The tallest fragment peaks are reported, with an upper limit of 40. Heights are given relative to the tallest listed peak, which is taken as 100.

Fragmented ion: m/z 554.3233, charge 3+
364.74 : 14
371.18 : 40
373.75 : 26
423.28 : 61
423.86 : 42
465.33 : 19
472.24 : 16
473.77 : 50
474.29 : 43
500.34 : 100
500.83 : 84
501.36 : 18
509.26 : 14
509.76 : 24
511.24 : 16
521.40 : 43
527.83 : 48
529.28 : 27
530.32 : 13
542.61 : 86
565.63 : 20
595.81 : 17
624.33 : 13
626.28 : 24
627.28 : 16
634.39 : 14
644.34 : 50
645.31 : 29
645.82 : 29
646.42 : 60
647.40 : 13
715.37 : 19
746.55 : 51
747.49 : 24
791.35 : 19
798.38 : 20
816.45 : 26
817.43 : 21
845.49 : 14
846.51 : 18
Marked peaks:
371.18,y3 +PVR
472.24,y4 +T
529.28,y5 +G
644.34,y6 +D
715.37,y7 +A
816.45,y8 +T
746.55,b5
845.49,b6 +V
473.77,b7(2+) +T
509.26,b8(2+) +A
595.81,b10(2+) +DG
645.82,b11(2+) +T
626.28,y6-H2O
500.34,b8-H2O(2+)
747.49,b5 isotope
Best match: (+304.21)-LAGTVVTADGTPVR - 99%
Mods: a TMTpro tag on the N-terminus | Molecular formula: C66[13C]7H126N18[15N]2O23 | Cleavages seen: 7 of 13 | From protein: alpha-amylase (KY5_6796, A0A291QK14) | Location: 647-660 | Precursor neutral mass: 1659.948 Da | Order not shown by the fragments: L1-V5, P12-R14

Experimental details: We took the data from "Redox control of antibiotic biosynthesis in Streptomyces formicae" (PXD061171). This one is from Streptomyces formicae. The sample: material: whole-cell biomass; medium: SFM agar; time: 5 days growth. The protein sample was treated with trypsin for digestion. Instrument = Orbitrap Eclipse; fragmentation = CID. MS2 resolution: low (0.5 m/z tolerance).